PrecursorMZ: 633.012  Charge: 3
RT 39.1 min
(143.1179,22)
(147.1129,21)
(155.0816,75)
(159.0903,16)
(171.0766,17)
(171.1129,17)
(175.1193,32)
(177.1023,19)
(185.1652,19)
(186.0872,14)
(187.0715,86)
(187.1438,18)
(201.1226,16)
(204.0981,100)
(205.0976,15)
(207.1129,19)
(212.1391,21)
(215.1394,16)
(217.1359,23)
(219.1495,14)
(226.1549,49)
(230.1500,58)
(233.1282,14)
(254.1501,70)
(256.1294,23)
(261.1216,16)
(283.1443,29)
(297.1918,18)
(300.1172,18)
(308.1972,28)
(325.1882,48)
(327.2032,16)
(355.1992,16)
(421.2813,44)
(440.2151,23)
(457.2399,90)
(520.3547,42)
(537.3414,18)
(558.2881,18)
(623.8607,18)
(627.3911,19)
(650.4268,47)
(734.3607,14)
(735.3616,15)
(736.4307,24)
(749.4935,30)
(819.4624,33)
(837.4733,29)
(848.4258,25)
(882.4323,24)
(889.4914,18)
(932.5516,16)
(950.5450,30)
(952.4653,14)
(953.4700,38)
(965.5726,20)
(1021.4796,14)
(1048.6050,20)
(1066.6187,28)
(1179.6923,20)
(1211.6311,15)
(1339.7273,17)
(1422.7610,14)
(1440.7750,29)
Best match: TKPPLIVSETLC(cam)TPGVAN 99%
Chemical formula: C83H141N21O27S | Share of listed intensity explained: 51% | Backbone bonds with an ion: 11 of 17 | Neutral mass: 1896.014 Da | Residues whose order the peaks leave open: T1-K2, P4-L5, S8-E9, P14-V16, A17-N18
Assigned peaks: 204.0981 y2, 457.2399 y5, 558.2881 y6, 230.1500 b2, 327.2032 b3, 537.3414 b5, 650.4268 b6, 749.4935 b7, 965.5726 b9, 1066.6187 b10, 1179.6923 b11, 1339.7273 b12, 1440.7750 b13, 186.0872 y2-H2O, 187.0715 y2-NH3, 440.2151 y5-NH3, 889.4914 y17-H2O²⁺, 212.1391 b2-H2O, 1048.6050 b10-H2O, 1422.7610 b13-H2O, 254.1501 int PGV, 256.1294 int TPG, 308.1972 int PPL, 325.1882 int PGVA, 355.1992 int TPGV, 421.2813 int PPLI

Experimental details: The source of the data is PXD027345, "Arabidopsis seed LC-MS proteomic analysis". The sample was taken from Arabidopsis thaliana. Sample details: strain: Columbia-0; material: germinating seeds; genotype: wild type; extract: total protein, chloroform/methanol precipitation, tryptic digest. The peptides come from proteins digested with trypsin. Setup: Q Exactive HF, HCD.